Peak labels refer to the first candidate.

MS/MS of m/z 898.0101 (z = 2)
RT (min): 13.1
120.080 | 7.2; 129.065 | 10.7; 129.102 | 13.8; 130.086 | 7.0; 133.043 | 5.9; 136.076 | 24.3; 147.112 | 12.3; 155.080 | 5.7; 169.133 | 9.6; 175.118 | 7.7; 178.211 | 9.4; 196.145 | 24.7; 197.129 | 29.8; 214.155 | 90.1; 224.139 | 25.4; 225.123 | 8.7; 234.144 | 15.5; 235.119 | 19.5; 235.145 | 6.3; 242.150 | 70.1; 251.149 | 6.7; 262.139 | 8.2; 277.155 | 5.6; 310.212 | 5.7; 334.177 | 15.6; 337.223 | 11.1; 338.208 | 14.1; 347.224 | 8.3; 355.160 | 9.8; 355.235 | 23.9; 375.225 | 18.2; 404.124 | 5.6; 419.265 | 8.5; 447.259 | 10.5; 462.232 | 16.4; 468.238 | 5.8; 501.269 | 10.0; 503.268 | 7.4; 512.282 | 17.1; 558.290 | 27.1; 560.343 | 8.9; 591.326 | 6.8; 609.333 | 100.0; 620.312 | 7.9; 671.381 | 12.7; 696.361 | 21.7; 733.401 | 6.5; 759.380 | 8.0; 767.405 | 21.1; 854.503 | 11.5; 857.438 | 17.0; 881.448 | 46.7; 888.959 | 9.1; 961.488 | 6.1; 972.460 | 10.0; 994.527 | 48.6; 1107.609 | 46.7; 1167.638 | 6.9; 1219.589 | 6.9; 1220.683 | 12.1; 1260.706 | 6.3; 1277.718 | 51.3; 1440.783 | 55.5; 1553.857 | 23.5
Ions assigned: 129.102 [y1-H2O], 130.086 [y1-NH3], 136.076 [Y immonium], 147.112 [y1], 214.155 [a2], 224.139 [b2-H2O], 225.123 [b2-NH3], 235.119 [int. PH], 242.150 [b2], 251.149 [int. HL], 262.139 [y2], 277.155 [int. IY], 334.177 [int. IYG], 337.223 [b3-H2O], 338.208 [b3-NH3], 355.235 [b3], 375.225 [y3], 447.259 [int. IIYG], 501.269 [b4-NH3], 512.282 [y4], 558.290 [b5-NH3], 591.326 [y5-H2O], 609.333 [y5], 671.381 [b6-NH3], 696.361 [y6], 767.405 [y7], 881.448 [y8], 994.527 [y9], 1107.609 [y10], 1220.683 [y11], 1260.706 [y12-NH3], 1277.718 [y12], 1440.783 [y13], 1553.857 [y14]
Best hit: QIIYGLLLNASPHLDK (confidence 99%)
Monoisotopic mass: 1794.0040 Da
Backbone bonds with an ion: 14 of 15
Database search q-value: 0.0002

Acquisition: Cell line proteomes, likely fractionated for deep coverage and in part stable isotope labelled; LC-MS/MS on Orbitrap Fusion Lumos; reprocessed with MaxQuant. The proteins had been digested by trypsin. Acquired on Orbitrap Fusion Lumos.